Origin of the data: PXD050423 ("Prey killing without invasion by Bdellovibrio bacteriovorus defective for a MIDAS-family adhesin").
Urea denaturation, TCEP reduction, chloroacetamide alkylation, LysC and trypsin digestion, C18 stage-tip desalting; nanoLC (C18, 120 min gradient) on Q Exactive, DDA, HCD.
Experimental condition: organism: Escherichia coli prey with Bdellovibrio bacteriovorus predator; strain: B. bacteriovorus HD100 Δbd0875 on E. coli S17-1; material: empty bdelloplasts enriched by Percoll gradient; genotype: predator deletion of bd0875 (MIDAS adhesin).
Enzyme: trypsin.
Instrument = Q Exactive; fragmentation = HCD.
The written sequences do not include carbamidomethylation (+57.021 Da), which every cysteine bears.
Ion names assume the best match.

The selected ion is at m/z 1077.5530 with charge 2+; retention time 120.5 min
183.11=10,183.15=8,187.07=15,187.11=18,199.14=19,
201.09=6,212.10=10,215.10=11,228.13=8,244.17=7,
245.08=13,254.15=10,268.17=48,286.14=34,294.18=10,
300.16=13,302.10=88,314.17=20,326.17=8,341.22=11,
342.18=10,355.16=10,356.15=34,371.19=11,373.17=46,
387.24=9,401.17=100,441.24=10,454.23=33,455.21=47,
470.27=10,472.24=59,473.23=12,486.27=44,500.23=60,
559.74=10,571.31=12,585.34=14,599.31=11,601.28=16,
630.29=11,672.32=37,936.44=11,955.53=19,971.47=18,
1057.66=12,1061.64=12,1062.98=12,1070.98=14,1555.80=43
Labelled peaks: 187.07 = b2, 228.13 = int(AVG), 254.15 = int(VPG), 268.17 = int(PGL), 286.14 = int(VGE), 300.16 = int(GEI), 302.10 = b3, 314.17 = int(DVV), 342.18 = y3, 371.19 = int(GEIA), 373.17 = a4, 401.17 = b4, 441.24 = y4, 472.24 = a5, 486.27 = int(PGLFA), 500.23 = b5, 571.31 = a6, 585.34 = int(PGLFAV), 599.31 = b6, 601.28 = y5, 672.32 = y6, 971.47 = y9, 1555.80 = y15
Leading candidate: GEDVVVPGLFAVGEIACVSVH
Probability correct: 99%
Formula: C96H152N24O30S
Calculated monoisotopic mass: 2153.0827 Da
Backbone bonds with an ion: 10 of 20
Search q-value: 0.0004
Precursor neutral mass: 2153.091 Da
Peptide ends: one end was not made by the enzyme
Order not shown by the fragments: G1-E2, P7-V12, G13-I15, S19-H21